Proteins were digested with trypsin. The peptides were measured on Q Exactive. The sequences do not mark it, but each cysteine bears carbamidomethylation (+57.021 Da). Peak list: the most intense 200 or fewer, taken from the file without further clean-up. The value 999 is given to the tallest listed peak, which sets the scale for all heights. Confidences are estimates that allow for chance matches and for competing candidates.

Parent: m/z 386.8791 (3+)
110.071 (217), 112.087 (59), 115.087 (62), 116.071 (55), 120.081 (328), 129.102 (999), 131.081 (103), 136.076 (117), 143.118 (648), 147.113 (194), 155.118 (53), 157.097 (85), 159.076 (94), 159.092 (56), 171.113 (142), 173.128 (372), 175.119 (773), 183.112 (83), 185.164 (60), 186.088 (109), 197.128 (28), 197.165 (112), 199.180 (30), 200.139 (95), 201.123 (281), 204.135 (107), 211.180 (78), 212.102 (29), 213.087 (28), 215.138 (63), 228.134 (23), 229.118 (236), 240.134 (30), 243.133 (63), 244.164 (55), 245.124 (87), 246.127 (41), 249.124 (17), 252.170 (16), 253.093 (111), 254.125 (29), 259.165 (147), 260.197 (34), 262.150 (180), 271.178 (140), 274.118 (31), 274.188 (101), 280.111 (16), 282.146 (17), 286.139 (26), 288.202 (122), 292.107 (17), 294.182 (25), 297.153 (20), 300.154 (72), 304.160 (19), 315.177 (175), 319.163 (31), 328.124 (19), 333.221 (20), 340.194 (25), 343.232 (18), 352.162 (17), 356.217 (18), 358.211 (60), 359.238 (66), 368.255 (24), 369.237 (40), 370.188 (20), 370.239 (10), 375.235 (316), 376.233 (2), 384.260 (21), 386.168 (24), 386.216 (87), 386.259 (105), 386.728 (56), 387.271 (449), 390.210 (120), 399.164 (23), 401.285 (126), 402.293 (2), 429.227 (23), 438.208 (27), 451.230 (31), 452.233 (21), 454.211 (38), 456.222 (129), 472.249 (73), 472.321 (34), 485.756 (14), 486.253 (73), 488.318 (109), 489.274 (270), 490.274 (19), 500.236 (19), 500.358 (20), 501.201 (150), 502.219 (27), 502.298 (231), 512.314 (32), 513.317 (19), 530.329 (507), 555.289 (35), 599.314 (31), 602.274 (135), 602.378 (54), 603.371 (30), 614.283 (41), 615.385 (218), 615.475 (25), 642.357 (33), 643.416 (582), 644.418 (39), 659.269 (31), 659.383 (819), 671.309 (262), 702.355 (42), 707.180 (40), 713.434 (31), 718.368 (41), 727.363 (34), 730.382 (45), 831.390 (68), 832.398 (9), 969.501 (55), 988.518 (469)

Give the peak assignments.
175.119 y1 | 262.150 y2 | 375.235 y3 | 488.318 y4 | 718.368 y6 | 988.518 y8 | 171.113 b2 | 671.309 b6 | 245.124 y2-17 | 358.211 y3-17 | 429.227 y7-17(2+) | 485.756 y8-18(2+) | 486.253 y8-17(2+) | 143.118 a2 | 501.201 internal-NRDD | 112.087 R-17 immonium

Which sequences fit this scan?
GLNRDDLLSR
Estimated probability: 0.99

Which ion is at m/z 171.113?
m/z 171.113 corresponds to b2, i.e. the first 2 residues (GL), charge 1+.

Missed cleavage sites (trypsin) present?
Cleavage did not occur after R4; the total is 1.